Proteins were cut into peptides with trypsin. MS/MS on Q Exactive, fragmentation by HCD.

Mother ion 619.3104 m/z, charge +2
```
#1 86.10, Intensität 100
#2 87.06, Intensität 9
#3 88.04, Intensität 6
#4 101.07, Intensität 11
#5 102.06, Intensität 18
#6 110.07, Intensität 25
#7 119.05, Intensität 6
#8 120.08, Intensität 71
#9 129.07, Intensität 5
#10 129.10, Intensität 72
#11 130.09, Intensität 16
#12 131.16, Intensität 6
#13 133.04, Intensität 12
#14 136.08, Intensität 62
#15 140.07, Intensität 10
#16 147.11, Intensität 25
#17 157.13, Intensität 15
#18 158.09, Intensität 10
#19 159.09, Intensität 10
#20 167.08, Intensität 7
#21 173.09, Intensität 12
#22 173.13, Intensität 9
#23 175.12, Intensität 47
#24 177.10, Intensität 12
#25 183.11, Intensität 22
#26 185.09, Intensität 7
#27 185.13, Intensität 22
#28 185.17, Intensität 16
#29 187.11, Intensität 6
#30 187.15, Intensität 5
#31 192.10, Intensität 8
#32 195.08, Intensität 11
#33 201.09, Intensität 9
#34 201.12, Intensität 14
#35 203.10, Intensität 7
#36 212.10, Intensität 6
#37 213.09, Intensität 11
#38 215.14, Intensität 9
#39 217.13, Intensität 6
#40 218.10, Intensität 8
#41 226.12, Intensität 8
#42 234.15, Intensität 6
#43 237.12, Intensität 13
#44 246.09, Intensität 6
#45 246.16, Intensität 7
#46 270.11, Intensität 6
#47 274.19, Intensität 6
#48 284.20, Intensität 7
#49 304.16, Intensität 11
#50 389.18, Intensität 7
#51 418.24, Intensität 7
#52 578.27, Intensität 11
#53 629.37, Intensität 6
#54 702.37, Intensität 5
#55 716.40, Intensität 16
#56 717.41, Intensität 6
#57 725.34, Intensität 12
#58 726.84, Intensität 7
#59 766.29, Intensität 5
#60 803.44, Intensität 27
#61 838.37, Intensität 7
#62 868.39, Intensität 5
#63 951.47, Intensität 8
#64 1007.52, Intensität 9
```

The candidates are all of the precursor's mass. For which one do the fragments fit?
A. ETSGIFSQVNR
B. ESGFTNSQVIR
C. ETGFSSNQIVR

Answer: C

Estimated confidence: 0.99
Peak assignments: y(1) (175.12), y(2) (274.19), y(5) (629.37), y(6) (716.40), y(7) (803.44), y(9) (1007.52), y(1)-17 (158.09), b(2)-18 (213.09), b(3)-18 (270.11), a(1) (102.06), a(2) (203.10), imm(L/I) (86.10), imm(N) (87.06), imm(Q) (101.07), imm(F) (120.08)